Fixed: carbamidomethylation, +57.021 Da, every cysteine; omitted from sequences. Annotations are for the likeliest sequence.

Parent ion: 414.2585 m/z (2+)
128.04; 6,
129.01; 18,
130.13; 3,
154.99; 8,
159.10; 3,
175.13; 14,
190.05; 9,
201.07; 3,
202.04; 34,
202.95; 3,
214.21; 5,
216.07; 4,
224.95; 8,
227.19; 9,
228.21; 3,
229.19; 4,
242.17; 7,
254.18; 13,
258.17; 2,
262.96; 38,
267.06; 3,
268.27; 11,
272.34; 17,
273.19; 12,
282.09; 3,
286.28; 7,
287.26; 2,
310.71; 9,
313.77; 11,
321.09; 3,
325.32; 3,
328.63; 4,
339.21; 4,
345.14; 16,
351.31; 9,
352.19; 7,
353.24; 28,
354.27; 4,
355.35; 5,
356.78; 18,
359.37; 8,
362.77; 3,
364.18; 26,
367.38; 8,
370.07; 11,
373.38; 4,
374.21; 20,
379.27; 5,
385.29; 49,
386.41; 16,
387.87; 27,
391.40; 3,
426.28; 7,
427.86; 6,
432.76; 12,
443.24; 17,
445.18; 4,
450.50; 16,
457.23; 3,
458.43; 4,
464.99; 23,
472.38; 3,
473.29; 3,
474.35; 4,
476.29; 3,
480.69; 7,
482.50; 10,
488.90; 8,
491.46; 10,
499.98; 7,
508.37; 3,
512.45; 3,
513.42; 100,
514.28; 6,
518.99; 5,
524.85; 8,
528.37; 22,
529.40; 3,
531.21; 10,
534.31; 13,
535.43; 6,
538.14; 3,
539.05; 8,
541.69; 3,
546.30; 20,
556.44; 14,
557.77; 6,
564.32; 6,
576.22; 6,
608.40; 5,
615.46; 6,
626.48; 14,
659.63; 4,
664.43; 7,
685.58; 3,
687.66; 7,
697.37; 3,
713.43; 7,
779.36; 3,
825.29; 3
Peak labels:
513.42  y4
385.29  y3
202.04  b2
528.37  a5
443.24  b4
272.34  y2
386.41  y3 M+1
175.13  y1
626.48  y5
556.44  b5
254.18  y2-H2O
313.77  y5++
426.28  b4-NH3
514.28  y4 M+1
Best candidate: SNLKLPR [secure]
PTMs: none
Formula: C36H66N12O10
Calculated mass: 826.5025 Da
Explained intensity: 33%
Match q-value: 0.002
Source protein: Attractin (ATRN, O75882)
Location: 335-341
Species: Homo sapiens
Neutral mass: 826.502 Da
Cleavage: one end was not made by the enzyme

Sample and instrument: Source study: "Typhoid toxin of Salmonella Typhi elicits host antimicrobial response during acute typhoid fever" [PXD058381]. Source organism: Homo sapiens. Recorded for this sample: material: blood plasma, immunodepleted of 14 abundant proteins. The digest was prepared with trypsin. The peptide ions were fragmented by CID; the mass spectrometer was LTQ Orbitrap Elite. MS2 resolution: low (0.5 m/z tolerance).